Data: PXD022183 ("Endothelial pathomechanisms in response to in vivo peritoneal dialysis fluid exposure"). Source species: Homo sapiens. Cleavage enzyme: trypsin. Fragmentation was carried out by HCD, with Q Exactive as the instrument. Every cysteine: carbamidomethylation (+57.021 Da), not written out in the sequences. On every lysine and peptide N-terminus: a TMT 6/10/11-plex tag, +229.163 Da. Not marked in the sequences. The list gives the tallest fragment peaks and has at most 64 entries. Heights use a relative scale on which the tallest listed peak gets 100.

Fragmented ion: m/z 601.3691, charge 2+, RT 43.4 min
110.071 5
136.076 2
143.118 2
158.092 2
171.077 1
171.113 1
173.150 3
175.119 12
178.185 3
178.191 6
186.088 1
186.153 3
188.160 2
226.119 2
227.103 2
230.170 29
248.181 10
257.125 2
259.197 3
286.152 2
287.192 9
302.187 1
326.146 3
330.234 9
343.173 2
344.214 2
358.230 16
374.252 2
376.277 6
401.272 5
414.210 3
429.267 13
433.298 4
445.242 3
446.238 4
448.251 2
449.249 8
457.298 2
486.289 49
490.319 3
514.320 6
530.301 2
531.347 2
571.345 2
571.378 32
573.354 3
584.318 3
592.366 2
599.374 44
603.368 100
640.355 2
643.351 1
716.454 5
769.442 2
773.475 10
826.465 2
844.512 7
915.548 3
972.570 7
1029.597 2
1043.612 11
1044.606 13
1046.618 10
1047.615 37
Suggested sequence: GAAGIP[Oxidation]GGK (strong, 90%)
Elemental formula: C47[13C]8H94N12[15N]2O15
Calculated monoisotopic mass: 1200.7232 Da
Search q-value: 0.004
Source protein: Collagen alpha-2(I) chain (COL1A2, P08123)
Species: Homo sapiens
Observed mass: 1200.724 Da
Fragment annotation: [(143.118, "int. GI-CO"), (171.077, "int. P[Oxidation]G"), (171.113, "int. GI"), (230.170, "whole tag"), (259.197, "a1"), (287.192, "b1"), (302.187, "y4++"), (330.234, "a2"), (358.230, "b2"), (376.277, "y1"), (401.272, "a3"), (429.267, "b3"), (433.298, "y2"), (486.289, "b4"), (490.319, "y3"), (571.378, "a5"), (592.366, "prec-H2O++"), (599.374, "b5"), (603.368, "y4"), (716.454, "y5"), (769.442, "b7"), (773.475, "y6"), (826.465, "b8"), (844.512, "y7"), (915.548, "y8")]